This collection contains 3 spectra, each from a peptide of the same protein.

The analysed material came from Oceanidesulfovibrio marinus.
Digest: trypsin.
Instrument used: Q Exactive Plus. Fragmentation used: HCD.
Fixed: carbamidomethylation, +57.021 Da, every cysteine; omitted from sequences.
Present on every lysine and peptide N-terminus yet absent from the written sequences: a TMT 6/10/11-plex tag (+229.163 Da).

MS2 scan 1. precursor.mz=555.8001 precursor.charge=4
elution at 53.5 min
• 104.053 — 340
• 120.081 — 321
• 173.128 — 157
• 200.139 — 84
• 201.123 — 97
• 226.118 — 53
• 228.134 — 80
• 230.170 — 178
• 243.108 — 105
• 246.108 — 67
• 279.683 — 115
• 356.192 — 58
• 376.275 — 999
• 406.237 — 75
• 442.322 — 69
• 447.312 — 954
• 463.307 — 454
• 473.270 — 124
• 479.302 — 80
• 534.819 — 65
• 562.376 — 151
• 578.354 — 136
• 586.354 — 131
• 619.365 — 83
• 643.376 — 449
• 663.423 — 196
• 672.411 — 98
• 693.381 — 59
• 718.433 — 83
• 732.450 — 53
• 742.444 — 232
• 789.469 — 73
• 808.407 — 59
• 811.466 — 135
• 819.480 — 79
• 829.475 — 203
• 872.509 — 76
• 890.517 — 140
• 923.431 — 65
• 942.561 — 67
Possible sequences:
- GWLGVSIQNLDDDMAK - confident
Fragment annotation:
| m/z | ion |
|---|---|
| 376.275 | y1 |
| 447.312 | y2 |
| 643.376 | b4 |
| 104.053 | Imm-M |
| 742.444 | b5 |
| 829.475 | b6 |
| 230.170 | cleaved tag |
| 173.128 | internal SI-28 |
| 578.354 | y3 |
| 811.466 | b6-18 |
| 586.354 | b3 |
| 473.270 | b2 |
| 243.108 | internal QN |
| 201.123 | internal SI |
| 200.139 | internal NL-28 |
| 228.134 | internal NL |
| 942.561 | b7 |
| 923.431 | y6 |
| 693.381 | y4 |
| 808.407 | y5 |
| 356.192 | internal IQN |

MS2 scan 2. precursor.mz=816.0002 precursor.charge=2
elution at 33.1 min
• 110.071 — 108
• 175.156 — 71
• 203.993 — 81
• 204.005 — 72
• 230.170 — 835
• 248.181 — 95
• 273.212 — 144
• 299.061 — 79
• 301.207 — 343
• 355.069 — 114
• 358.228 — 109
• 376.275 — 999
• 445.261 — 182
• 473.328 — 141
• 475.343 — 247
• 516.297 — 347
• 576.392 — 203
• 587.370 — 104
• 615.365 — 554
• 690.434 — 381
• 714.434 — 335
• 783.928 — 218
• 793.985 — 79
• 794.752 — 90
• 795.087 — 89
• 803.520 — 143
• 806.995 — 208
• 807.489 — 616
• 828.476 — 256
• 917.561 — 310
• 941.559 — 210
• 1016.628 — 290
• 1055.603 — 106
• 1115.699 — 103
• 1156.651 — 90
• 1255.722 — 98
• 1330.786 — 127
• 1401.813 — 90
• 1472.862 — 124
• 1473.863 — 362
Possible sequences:
- AGSAVVNINTVK - confident
Fragment annotation:
| m/z | ion |
|---|---|
| 376.275 | y1 |
| 230.170 | cleaved tag |
| 807.489 | p-17^2+ |
| 615.365 | b5 |
| 690.434 | y4 |
| 516.297 | b4 |
| 301.207 | b1 |
| 714.434 | b6 |
| 917.561 | y6 |
| 1016.628 | y7 |
| 828.476 | b7 |
| 475.343 | y2 |
| 941.559 | b8 |
| 806.995 | p-18^2+ |
| 576.392 | y3 |
| 445.261 | b3 |
| 273.212 | a1 |
| 803.520 | y5 |
| 1330.786 | y11 |
| 358.228 | b2 |
| 1055.603 | b9 |
| 587.370 | a5 |
| 1115.699 | y8 |
| 1255.722 | b11 |
| 1156.651 | b10 |

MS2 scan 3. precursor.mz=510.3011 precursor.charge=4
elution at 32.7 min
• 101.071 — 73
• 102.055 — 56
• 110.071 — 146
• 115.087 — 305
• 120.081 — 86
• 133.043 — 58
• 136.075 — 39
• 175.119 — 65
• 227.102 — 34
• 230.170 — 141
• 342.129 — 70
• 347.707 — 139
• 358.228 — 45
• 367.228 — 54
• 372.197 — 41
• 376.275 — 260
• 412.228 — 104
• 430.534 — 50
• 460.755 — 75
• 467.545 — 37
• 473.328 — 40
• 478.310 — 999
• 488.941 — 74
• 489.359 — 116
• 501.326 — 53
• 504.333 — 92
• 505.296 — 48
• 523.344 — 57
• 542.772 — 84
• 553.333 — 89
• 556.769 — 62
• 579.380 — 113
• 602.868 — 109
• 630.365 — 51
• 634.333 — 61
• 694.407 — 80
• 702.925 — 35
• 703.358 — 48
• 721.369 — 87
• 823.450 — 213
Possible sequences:
- QFESIVKDEGAK - confident
Fragment annotation:
| m/z | ion |
|---|---|
| 376.275 | y1 |
| 823.450 | b11-17^2+ |
| 230.170 | cleaved tag |
| 602.868 | y7^2+ |
| 504.333 | y3 |
| 553.333 | y6^2+ |
| 721.369 | b4 |
| 120.081 | Imm-F |
| 694.407 | b8-18^2+ |
| 101.071 | Imm-Q |
| 634.333 | b3 |
| 102.055 | Imm-E |
| 703.358 | b4-18 |
| 505.296 | b2 |
| 358.228 | b1 |
| 702.925 | y9^2+ |

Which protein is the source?
Probable periplasmic serine endoprotease DegP-like (DQK91_11640, A0A6P1ZI47).

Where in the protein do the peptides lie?
AGSAVVNINTVK (43-54), GWLGVSIQNLDDDMAK (267-282), QFESIVKDEGAK (442-453).

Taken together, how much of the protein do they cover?
Coverage = 40/476 residues = 8%.